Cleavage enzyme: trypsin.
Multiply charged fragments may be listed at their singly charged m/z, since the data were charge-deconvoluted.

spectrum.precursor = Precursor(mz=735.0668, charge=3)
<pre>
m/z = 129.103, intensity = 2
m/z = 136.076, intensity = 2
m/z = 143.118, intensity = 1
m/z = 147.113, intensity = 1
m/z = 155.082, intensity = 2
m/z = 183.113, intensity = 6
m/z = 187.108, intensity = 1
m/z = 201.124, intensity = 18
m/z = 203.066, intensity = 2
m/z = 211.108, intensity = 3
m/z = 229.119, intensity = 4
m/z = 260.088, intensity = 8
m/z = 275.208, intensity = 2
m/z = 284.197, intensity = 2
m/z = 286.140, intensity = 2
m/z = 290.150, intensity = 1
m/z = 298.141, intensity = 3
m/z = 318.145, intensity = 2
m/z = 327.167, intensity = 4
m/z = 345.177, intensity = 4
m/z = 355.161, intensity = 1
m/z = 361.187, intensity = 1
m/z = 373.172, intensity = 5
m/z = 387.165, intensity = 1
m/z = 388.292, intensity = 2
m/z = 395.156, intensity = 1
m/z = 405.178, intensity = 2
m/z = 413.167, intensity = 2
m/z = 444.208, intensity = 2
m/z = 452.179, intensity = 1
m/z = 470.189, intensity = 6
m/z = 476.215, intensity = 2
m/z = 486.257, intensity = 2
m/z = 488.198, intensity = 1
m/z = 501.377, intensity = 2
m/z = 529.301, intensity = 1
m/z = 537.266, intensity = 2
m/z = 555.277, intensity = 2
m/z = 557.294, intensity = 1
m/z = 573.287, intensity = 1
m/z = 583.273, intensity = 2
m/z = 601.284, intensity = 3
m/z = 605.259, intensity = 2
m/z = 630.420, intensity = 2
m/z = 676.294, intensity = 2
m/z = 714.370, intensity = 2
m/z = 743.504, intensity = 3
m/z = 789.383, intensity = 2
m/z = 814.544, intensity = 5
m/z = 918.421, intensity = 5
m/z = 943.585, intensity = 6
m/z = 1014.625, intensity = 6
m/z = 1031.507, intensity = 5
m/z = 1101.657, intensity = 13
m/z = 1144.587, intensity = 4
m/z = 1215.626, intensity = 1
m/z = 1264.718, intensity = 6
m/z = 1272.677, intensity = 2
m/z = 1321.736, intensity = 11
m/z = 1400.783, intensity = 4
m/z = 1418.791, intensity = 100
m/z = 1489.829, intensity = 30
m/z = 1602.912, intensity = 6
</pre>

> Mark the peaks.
{"129.103": "y1-H2O", "136.076": "imm(Y)", "147.113": "y1", "155.082": "internal PG", "187.108": "internal VS", "201.124": "a2", "203.066": "internal SD", "211.108": "b2-H2O", "229.119": "b2", "260.088": "internal SDG", "275.208": "y2", "284.197": "internal GII", "286.140": "internal DGI", "298.141": "b3-H2O", "318.145": "internal PGY", "373.172": "internal SDGI", "388.292": "y3", "405.178": "internal PGYS", "413.167": "b4-H2O", "470.189": "b5-H2O", "476.215": "internal PGYSA", "488.198": "b5", "501.377": "y4", "573.287": "a6", "583.273": "b6-H2O", "601.284": "b6", "605.259": "internal PGYSAE", "630.420": "y5", "714.370": "b7", "743.504": "y6", "814.544": "y7", "943.585": "y8", "1014.625": "y9", "1101.657": "y10", "1264.718": "y11", "1321.736": "y12", "1400.783": "y13-H2O", "1418.791": "y13", "1489.829": "y14", "1602.912": "y15"}

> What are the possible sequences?
EVSDGIIAPGYSAEALEILKK [99%]

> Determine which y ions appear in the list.
y1, y2, y3, y4, y5, y6, y7, y8, y9, y10, y11, y12, y13, y14 and y15.

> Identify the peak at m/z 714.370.
The peak at m/z 714.370 is assigned to b7, which represents the first 7 residues (EVSDGII), charge 1+.

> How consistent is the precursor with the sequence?
The calculated m/z comes out at 735.0667, for an error of +0.1 ppm.

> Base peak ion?
Ion: y13. m/z: 1418.791. Corresponds to the last 13 residues (PGYSAEALEILKK), charge 1+.